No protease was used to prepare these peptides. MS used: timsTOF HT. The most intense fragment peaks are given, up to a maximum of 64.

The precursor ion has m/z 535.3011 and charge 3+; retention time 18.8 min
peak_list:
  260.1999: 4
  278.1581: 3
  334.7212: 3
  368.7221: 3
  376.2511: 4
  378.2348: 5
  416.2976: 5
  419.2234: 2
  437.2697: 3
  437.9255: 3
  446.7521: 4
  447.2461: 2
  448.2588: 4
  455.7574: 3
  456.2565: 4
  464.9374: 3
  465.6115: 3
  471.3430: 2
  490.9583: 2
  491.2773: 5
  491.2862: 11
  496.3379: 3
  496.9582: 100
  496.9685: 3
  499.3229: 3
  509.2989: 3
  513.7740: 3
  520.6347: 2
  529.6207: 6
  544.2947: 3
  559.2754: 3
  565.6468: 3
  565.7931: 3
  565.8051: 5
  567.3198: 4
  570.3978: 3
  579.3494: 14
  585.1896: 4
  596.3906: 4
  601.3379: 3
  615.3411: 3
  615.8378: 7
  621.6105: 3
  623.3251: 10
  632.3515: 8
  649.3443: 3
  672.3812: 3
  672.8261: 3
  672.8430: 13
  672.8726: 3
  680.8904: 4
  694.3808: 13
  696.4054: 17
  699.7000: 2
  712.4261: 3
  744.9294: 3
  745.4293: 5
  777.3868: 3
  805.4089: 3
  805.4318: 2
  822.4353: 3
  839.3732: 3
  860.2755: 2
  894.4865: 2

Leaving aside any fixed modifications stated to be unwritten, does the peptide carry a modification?
No modifications to list.

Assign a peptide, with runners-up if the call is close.
* DPKRTIAQDYGVLK	0.99

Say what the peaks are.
{"y2 +LK": 260.1999, "y5 +YGV": 579.3494, "y6 +D": 694.3808, "y7 +Q": 822.4353, "y8^2+ +A": 447.2461, "y11^2+ +RTI": 632.3515, "y12^2+ +K": 696.4054, "y13^2+ +P": 744.9294, "y13^3+": 496.9582, "b8^2+": 455.7574, "b11^2+ +DYG": 623.3251, "b12^2+ +V": 672.8430, "y7-NH3": 805.4089, "b8-H2O^2+": 446.7521, "prec-NH3^3+": 529.6207, "internal PKRTI": 596.3906, "y13^2+ isotope": 745.4293}